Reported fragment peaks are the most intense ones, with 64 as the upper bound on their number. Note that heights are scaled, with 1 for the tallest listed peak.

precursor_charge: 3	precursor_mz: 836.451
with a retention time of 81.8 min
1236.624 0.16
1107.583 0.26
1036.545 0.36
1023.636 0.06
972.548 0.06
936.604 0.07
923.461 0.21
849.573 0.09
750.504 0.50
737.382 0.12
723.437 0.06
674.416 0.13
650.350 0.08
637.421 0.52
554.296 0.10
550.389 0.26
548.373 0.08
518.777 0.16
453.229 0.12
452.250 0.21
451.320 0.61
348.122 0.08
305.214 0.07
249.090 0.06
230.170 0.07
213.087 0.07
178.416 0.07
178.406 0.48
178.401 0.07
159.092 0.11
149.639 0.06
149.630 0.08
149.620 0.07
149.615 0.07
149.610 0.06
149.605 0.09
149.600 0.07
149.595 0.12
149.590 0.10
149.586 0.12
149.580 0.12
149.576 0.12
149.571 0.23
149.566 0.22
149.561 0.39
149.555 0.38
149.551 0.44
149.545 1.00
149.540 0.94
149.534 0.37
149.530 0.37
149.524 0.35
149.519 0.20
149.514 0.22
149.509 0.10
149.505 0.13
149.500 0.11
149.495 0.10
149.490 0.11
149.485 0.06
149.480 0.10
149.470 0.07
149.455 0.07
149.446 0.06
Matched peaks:
- y1 +K[TMTpro], 451.320
- y2 +V, 550.389
- y3 +S, 637.421
- y4 +I, 750.504
- y5 +V, 849.573
- y6 +S, 936.604
- y7 +S, 1023.636
- b1 +[TMTpro]-M[Oxidation], 452.250
- b3 +PT, 650.350
- b4 +S, 737.382
- b5 +W, 923.461
- b6 +L, 1036.545
- b7 +A, 1107.583
- b8 +E, 1236.624
- b6-CH4SO, 972.548
- AEM[Oxidation] internal, 348.122
- imm(W), 159.092
- cleaved tag, 305.214
Candidate: [TMTpro]-M[Oxidation]PTSWLAEM[Oxidation]TSSVISVK[TMTpro]
Posterior probability: 0.99
PTMs: a TMTpro tag on the N-terminus, oxidation on M1, oxidation on M9 and a TMTpro tag on K17
Molecular formula: C98[13C]14H185N21[15N]4O34S2
Monoisotopic mass: 2506.3308 Da
Share of listed intensity explained: 31%
Bonds covered: 14 of 16
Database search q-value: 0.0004
Protein match: Coxsackievirus and adenovirus receptor (CXADR, P78310)
Residues: 184-200
Species: Homo sapiens

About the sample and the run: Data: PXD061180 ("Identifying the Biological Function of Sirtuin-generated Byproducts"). The sample comes from Homo sapiens. The sample: strain: HCT116; material: cell lysate; extract: soluble fraction after 48-58 °C heat gradient; multiplexed treatments: water control, O-acetyl-ADP-ribose, ADP-ribose, nicotinamide, NAD, AMP (1 mM each). Enzyme: trypsin. Measured on Orbitrap Fusion Lumos (HCD).